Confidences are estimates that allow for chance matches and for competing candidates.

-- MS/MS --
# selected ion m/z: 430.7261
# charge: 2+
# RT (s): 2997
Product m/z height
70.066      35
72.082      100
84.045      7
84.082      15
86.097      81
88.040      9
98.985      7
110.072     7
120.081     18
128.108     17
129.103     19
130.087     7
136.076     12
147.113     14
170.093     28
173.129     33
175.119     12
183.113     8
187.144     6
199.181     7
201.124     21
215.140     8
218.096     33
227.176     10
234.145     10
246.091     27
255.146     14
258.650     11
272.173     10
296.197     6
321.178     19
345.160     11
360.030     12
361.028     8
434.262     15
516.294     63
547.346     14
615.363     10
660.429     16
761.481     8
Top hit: NMVPFPR
Confidence in the match: probable, 85%
Alternative assignments: something unlisted - outside chance, 15%
Modifications: none; Monoisotopic mass: 859.4374 Da; Intensity explained: 45%; Bond coverage: 4 of 6; Neutral mass: 859.438 Da; Termini: one end was not made by the enzyme; Residues the ladder does not order: N1-M2, P4-F5
Peaks accounted for:
m/z 72.082: immonium V
m/z 516.294: y4
m/z 70.066: immonium P
m/z 218.096: a2
m/z 246.091: b2
m/z 120.081: immonium F
m/z 255.146: y2-NH3
m/z 175.119: y1
m/z 258.650: y4(2+)
m/z 345.160: b3
m/z 615.363: y5
m/z 272.173: y2

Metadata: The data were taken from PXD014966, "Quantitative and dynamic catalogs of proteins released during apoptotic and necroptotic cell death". This one is from Homo sapiens. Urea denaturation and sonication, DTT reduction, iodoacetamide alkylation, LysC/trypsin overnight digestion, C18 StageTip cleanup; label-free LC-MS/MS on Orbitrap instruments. The proteins were cleaved with trypsin. Fragmentation by HCD.